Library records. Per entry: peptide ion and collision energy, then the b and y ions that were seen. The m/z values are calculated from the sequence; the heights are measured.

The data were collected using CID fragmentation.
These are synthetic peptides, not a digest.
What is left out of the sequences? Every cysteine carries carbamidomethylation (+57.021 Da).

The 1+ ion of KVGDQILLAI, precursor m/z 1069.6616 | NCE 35
316.223 ... 1 (y3)
400.219 ... 3 (b4)
429.307 ... 1 (y4)
528.278 ... 2 (b5)
542.391 ... 1 (y5)
641.362 ... 15 (b6)
670.450 ... 4 (y6)
754.446 ... 29 (b7)
785.477 ... 1 (y7)
842.498 ... 1 (y8)
867.530 ... 80 (b8)
938.567 ... 100 (b9)
941.567 ... 2 (y9)

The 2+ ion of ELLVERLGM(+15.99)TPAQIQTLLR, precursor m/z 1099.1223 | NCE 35
356.218 ... 2 (b3)
401.287 ... 3 (y3)
455.286 ... 1 (b4)
502.335 ... 6 (y4)
520.317 ... 1 (y9 2+)
529.289 ... 2 (b9 2+)
570.840 ... 2 (y10 2+)
584.329 ... 4 (b5)
628.339 ... 2 (b11 2+)
630.393 ... 9 (y5)
644.358 ... 4 (y11 2+)
663.858 ... 3 (b12 2+)
729.411 ... 3 (y13 2+)
740.430 ... 21 (b6)
743.477 ... 11 (y6)
784.429 ... 5 (b14 2+)
807.461 ... 91 (y14 2+)
853.514 ... 16 (b7)
871.536 ... 16 (y7)
871.983 ... 16 (y15 2+)
910.536 ... 7 (b8)
921.517 ... 8 (y16 2+)
942.573 ... 5 (y8)
955.524 ... 12 (b17 2+)
978.059 ... 18 (y17 2+)
1012.066 ... 7 (b18 2+)
1034.601 ... 50 (y18 2+)
1039.626 ... 100 (y9)
1140.674 ... 29 (y10)
1158.619 ... 12 (b10)
1287.709 ... 6 (y11)
1326.709 ... 9 (b12)
1344.730 ... 22 (y12)
1454.767 ... 12 (b13)
1457.814 ... 16 (y13)
1567.851 ... 10 (b14)
1613.916 ... 3 (y14)
1695.910 ... 6 (b15)
1796.958 ... 2 (b16)
1842.027 ... 1 (y16)
1910.042 ... 4 (b17)
1955.111 ... 2 (y17)

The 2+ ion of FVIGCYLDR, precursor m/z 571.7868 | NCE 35
175.119 ... 2 (y1)
247.144 ... 39 (b2)
283.650 ... 1 (y4 2+)
290.146 ... 5 (y2)
360.228 ... 10 (b3)
363.666 ... 2 (y5 2+)
392.176 ... 1 (y6 2+)
403.230 ... 4 (y3)
417.250 ... 3 (b4)
448.718 ... 56 (y7 2+)
498.253 ... 1 (y8 2+)
566.293 ... 6 (y4)
577.280 ... 1 (b5)
726.324 ... 12 (y5)
740.344 ... 2 (b6)
783.345 ... 62 (y6)
853.428 ... 4 (b7)
896.429 ... 100 (y7)
968.455 ... 4 (b8)
995.498 ... 1 (y8)

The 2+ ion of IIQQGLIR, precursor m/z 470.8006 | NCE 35
175.119 ... 18 (y1)
227.175 ... 25 (b2)
288.203 ... 18 (y2)
355.234 ... 20 (b3)
357.716 ... 62 (y6 2+)
401.287 ... 9 (y3)
414.259 ... 20 (y7 2+)
458.309 ... 41 (y4)
483.293 ... 6 (b4)
540.314 ... 7 (b5)
586.367 ... 44 (y5)
653.398 ... 11 (b6)
714.426 ... 100 (y6)
766.482 ... 12 (b7)
827.510 ... 6 (y7)

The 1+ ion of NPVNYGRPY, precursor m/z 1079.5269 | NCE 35
311.171 ... 6 (b3)
425.214 ... 7 (b4)
435.235 ... 1 (y3)
492.257 ... 6 (y4)
588.278 ... 16 (b5)
645.299 ... 10 (b6)
655.320 ... 11 (y5)
769.363 ... 17 (y6)
801.400 ... 100 (b7)
868.431 ... 23 (y7)
898.453 ... 15 (b8)
965.484 ... 14 (y8)

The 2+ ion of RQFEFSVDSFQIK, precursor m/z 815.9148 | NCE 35
260.197 ... 6 (y2)
285.167 ... 1 (b2)
369.195 ... 1 (y6 2+)
388.255 ... 4 (y3)
398.193 ... 2 (b6 2+)
432.235 ... 3 (b3)
447.727 ... 2 (b7 2+)
462.245 ... 1 (y8 2+)
505.241 ... 2 (b8 2+)
535.324 ... 5 (y4)
548.757 ... 8 (b9 2+)
561.278 ... 18 (b4)
600.301 ... 1 (y10 2+)
622.291 ... 70 (b10 2+)
622.356 ... 70 (y5)
686.320 ... 6 (b11 2+)
708.346 ... 16 (b5)
737.383 ... 11 (y6)
742.862 ... 5 (b12 2+)
795.378 ... 10 (b6)
836.451 ... 3 (y7)
894.447 ... 24 (b7)
923.483 ... 6 (y8)
1009.474 ... 100 (b8)
1070.552 ... 10 (y9)
1096.506 ... 21 (b9)
1199.594 ... 2 (y10)
1243.574 ... 22 (b10)
1346.663 ... 2 (y11)
1371.633 ... 38 (b11)
1474.721 ... 2 (y12)
1484.717 ... 20 (b12)

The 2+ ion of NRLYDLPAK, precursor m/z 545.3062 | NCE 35
214.647 ... 1 (y4 2+)
218.150 ... 2 (y2)
271.151 ... 1 (b2)
272.160 ... 1 (y5 2+)
315.203 ... 16 (y3)
331.666 ... 1 (b5 2+)
384.235 ... 1 (b3)
388.208 ... 1 (b6 2+)
410.234 ... 7 (y7 2+)
428.287 ... 87 (y4)
436.735 ... 2 (b7 2+)
472.253 ... 1 (b8 2+)
488.285 ... 1 (y8 2+)
662.326 ... 100 (b5)
706.377 ... 1 (y6)
775.410 ... 25 (b6)
819.461 ... 2 (y7)
872.462 ... 1 (b7)
943.500 ... 11 (b8)
975.562 ... 1 (y8)

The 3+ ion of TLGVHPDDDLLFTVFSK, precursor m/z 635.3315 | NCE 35
215.139 ... 6 (b2)
234.145 ... 2 (y2)
272.160 ... 1 (b3)
291.168 ... 1 (y5 2+)
303.174 ... 1 (b6 2+)
364.703 ... 14 (y6 2+)
371.229 ... 1 (b4)
381.213 ... 10 (y3)
418.201 ... 1 (b8 2+)
421.245 ... 12 (y7 2+)
475.714 ... 1 (b9 2+)
477.787 ... 3 (y8 2+)
480.282 ... 16 (y4)
508.288 ... 2 (b5)
532.256 ... 23 (b10 2+)
535.300 ... 2 (y9 2+)
581.329 ... 48 (y5)
588.798 ... 55 (b11 2+)
592.814 ... 1 (y10 2+)
605.341 ... 1 (b6)
650.327 ... 1 (y11 2+)
662.333 ... 12 (b12 2+)
698.853 ... 6 (y12 2+)
712.856 ... 4 (b13 2+)
720.367 ... 1 (b7)
728.398 ... 97 (y6)
762.391 ... 4 (b14 2+)
767.383 ... 2 (y13 2+)
816.917 ... 1 (y14 2+)
835.394 ... 3 (b8)
835.925 ... 3 (b15 2+)
841.482 ... 19 (y7)
845.428 ... 100 (y15 2+)
879.441 ... 3 (b16 2+)
901.970 ... 2 (y16 2+)
950.421 ... 6 (b9)
954.566 ... 1 (y8)
1063.505 ... 30 (b10)
1069.593 ... 1 (y9)
1176.589 ... 11 (b11)
1323.658 ... 1 (b12)
1396.699 ... 1 (y12)

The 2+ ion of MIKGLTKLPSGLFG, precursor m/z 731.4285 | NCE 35
223.108 ... 2 (y2)
245.132 ... 2 (b2)
336.192 ... 3 (y3)
373.227 ... 3 (b3)
393.213 ... 1 (y4)
430.248 ... 5 (b4)
443.283 ... 1 (b8 2+)
460.266 ... 2 (y9 2+)
480.245 ... 3 (y5)
535.326 ... 2 (b10 2+)
543.332 ... 21 (b5)
545.319 ... 3 (y11 2+)
577.298 ... 28 (y6)
609.366 ... 70 (y12 2+)
620.378 ... 35 (b12 2+)
644.380 ... 16 (b6)
665.908 ... 6 (y13 2+)
690.382 ... 11 (y7)
693.913 ... 100 (b13 2+)
772.475 ... 8 (b7)
818.477 ... 20 (y8)
885.559 ... 27 (b8)
919.525 ... 25 (y9)
982.612 ... 11 (b9)
1032.609 ... 8 (y10)
1069.644 ... 2 (b10)
1089.630 ... 34 (y11)
1126.665 ... 1 (b11)
1217.725 ... 5 (y12)
1239.749 ... 6 (b12)
1330.809 ... 1 (y13)